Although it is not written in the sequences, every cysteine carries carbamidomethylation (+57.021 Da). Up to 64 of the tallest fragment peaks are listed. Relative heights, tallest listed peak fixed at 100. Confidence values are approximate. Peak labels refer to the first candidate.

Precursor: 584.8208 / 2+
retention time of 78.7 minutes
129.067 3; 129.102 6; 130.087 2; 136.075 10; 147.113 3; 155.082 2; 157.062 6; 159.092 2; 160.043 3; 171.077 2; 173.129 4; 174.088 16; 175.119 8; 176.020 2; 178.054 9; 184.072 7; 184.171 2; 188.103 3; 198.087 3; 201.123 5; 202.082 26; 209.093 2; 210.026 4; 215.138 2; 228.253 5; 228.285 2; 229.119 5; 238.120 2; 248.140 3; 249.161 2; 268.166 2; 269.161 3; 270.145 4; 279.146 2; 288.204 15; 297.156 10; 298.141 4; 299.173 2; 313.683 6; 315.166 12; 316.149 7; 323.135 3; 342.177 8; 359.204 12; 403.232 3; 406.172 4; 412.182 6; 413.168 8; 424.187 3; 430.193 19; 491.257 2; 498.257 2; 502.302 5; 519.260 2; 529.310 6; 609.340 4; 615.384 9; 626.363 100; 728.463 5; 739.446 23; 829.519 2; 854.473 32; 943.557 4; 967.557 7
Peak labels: 175.12 -> y1+ +R, 359.20 -> y3+ +PS, 529.31 -> y5+ +GI, 626.36 -> y6+ +P, 313.68 -> y6++, 739.45 -> y7+ +I, 854.47 -> y8+ +D, 967.56 -> y9+ +I, 202.08 -> b2+ +NS, 315.17 -> b3+ +I, 430.19 -> b4+ +D, 342.18 -> y3-NH3+, 609.34 -> y6-NH3+, 184.07 -> b2-H2O+, 297.16 -> b3-H2O+, 298.14 -> b3-NH3+, 412.18 -> b4-H2O+, 413.17 -> b4-NH3+, 174.09 -> a2+, 155.08 -> internal PG, 173.13 -> internal SI-CO, 201.12 -> internal SI, 229.12 -> internal ID, 268.17 -> internal IPG, 316.15 -> internal SID
Top hit: NSIDIPGIPSR - 0.99
PTMs: none
Molecular formula: C50H85N15O17
Precursor error: +1.9 ppm
Matched intensity: 70%
Measured neutral mass: 1167.627 Da
Stretches of unproven order: N1-S2, G7-I8, P9-S10
Likely co-fragmented peptide: EPNTLIVDIR [z=2] - 288.20 -> y2+, 403.23 -> y3+, 502.30 -> y4+, 615.38 -> y5+, 728.46 -> y6+, 829.52 -> y7+, 943.56 -> y8+

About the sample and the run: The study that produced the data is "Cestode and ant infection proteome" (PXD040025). The analysed material came from Temnothorax nylanderi. Digest: trypsin. Peptides were fragmented with HCD and the spectra were recorded on Q Exactive HF.